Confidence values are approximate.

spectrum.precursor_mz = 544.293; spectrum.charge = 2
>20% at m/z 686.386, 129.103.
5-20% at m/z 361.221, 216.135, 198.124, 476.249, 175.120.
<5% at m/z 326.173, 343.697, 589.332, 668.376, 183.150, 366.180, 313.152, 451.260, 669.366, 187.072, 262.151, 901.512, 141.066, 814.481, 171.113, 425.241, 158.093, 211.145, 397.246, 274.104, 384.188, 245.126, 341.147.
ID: ADSKPIDVSR (0.99)
Modified residues: none
Theoretical neutral mass: 1086.5669 Da
Intensity explained: 76%
Bond coverage: 8 of 9
Protein match: Aminoacyl tRNA synthase complex-interacting multifunctional protein 1 (AIMP1, Q12904)
Protein positions: 145-154
Species: Homo sapiens
Observed mass: 1086.571 Da
Order not shown by the fragments: A1-D2
Annotation:
  158.09 y1-NH3
  175.12 y1
  183.15 int PI-CO
  187.07 b2
  198.12 int SK-H2O
  211.15 int PI
  216.14 int SK
  245.13 y2-NH3
  262.15 y2
  274.10 b3
  326.17 int PID
  343.70 y6++
  361.22 y3
  384.19 b4-H2O
  425.24 int PIDV
  451.26 y8++
  476.25 y4
  589.33 y5
  668.38 y6-H2O
  686.39 y6
  814.48 y7
  901.51 y8

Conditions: The sample was prepared from Homo sapiens. The spectra were recorded with HCD fragmentation.